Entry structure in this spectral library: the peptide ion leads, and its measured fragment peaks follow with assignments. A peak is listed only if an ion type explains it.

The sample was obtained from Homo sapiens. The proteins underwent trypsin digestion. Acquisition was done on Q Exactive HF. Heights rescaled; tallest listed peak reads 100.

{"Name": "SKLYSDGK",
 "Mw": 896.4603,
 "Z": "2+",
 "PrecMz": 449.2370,
 "mz": [129.102,130.086,136.076,147.113,186.125,187.107,198.123,199.107,204.134,216.134,249.160,277.155,311.208,319.161,329.218,388.182,397.206,405.721,406.192,479.215,551.246,569.257,664.326,682.342],
 "intensity": [100,4,6,5,4,1,5,3,31,17,6,3,8,9,7,4,1,3,19,1,2,22,4,33],
 "ion": ["y1-H2O","y1-NH3","imm Y","y1","y2-H2O","y2-NH3","b2-H2O","b2-NH3","y2","b2","int LY-CO","int LY","b3-H2O","y3","b3","y4-H2O","y7-NH3^2","y7^2","y4","int LYSD","y5-H2O","y5","y6-H2O","y6"]}
Confidence: confident

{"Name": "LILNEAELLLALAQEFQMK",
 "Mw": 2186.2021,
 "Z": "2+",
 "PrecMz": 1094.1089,
 "mz": [120.081,199.179,227.175,228.133,244.092,278.152,357.176,428.211,553.279,783.418,810.382,881.417,994.501,1065.530,1178.614,1404.784],
 "intensity": [23,32,100,21,27,23,30,20,37,28,29,47,26,84,76,28],
 "ion": ["imm F","a2","b2","int LN","int NE","y2","int LNE","int LNEA","y4","b7","y6","y7","y8","y9","y10","y12"]}
Confidence: confident